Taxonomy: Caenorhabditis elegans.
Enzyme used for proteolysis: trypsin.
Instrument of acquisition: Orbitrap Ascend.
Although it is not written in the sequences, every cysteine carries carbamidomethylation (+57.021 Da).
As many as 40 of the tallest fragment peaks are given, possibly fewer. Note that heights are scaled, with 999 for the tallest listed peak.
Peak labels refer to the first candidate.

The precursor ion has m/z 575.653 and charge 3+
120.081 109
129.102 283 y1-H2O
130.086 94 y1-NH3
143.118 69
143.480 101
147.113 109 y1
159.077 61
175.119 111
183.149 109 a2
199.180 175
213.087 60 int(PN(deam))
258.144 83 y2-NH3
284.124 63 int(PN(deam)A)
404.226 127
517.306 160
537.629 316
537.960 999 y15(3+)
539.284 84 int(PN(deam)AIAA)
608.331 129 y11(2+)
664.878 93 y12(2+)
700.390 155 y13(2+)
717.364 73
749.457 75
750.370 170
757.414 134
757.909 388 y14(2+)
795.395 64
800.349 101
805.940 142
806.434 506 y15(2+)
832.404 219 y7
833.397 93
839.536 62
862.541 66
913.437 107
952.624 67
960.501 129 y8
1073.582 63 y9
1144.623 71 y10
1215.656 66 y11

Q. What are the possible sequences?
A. {"LPN(deam)AIAALKDAELEQK": 0.95}